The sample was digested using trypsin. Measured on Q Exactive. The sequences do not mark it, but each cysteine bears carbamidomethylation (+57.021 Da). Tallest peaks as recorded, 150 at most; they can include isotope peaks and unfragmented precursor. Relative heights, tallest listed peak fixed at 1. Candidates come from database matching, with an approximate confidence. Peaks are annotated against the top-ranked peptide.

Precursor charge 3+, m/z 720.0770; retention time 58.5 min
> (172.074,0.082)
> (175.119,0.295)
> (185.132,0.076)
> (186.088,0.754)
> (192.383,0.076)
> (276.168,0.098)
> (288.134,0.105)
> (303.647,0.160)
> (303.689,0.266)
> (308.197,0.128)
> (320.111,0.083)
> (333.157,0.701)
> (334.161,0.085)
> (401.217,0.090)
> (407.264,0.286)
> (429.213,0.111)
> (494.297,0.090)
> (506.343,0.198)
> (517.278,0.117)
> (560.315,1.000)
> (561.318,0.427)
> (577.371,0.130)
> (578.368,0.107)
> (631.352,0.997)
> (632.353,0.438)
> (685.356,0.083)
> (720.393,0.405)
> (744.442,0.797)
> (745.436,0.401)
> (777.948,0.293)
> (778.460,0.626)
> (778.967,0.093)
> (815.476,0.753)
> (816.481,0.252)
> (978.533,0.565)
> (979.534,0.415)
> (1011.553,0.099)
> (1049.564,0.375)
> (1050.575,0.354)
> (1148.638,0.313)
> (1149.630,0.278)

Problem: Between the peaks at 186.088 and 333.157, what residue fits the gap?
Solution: The match is phenylalanine (F): gap 147.069, residue mass 147.068.

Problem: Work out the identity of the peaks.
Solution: 172.074: int. GN, 175.119: y1, 186.088: b2, 276.168: y2, 308.197: int. PPL, 333.157: b3, 334.161: b3+i, 407.264: int. PPLV, 429.213: b4-NH3, 517.278: b5, 560.315: y5, 561.318: y5+i, 577.371: int. PPLVVA, 631.352: y6, 632.353: y6+i, 744.442: y7, 777.948: y15²⁺, 815.476: y8, 816.481: y8+i, 978.533: y9, 979.534: y9+i, 1049.564: y10, 1050.575: y10+i, 1148.638: y11

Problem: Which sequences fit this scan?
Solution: ANFLASPPLVVAYAIAGNITR
Conf.: 99%

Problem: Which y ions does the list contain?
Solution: y1, y2, y5, y6, y7, y8, y9, y10, y11 and y15.

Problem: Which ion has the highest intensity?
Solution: The identity of the m/z 560.315 peak is y5: the last 5 residues (GNITR), charge 1+.